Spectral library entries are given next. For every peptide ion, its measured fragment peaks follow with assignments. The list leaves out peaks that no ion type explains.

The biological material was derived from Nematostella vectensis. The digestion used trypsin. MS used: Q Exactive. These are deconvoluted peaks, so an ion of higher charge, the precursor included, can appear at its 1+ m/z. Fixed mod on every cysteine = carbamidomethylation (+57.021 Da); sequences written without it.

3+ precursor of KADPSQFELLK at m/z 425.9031
[101.071]=47 "Imm-Q",
[102.055]=13 "Imm-E",
[120.081]=100 "Imm-F",
[129.102]=59 "y1-H2O",
[130.086]=34 "y1-NH3",
[147.113]=61 "y1",
[182.129]=3 "b2-H2O",
[183.113]=9 "b2-NH3",
[215.139]=7 "int EL-CO",
[241.124]=20 "b5-H2O^2+",
[242.186]=7 "y2-H2O",
[243.134]=10 "int EL",
[249.123]=11 "int FE-CO",
[259.107]=10 "int FE-H2O",
[260.197]=42 "y2",
[277.118]=47 "int FE",
[297.157]=14 "b3-H2O",
[298.139]=11 "b3-NH3",
[305.153]=3 "b6-H2O^2+",
[315.166]=79 "b3",
[373.282]=25 "y3",
[390.203]=34 "int FEL",
[412.220]=16 "b4",
[481.240]=38 "b5-H2O",
[484.314]=9 "y4-H2O",
[499.254]=20 "b5",
[502.322]=24 "y4",
[627.308]=12 "b6",
[649.389]=76 "y5",
[760.424]=26 "y6-NH3",
[777.447]=7 "y6"
P(correct): 0.99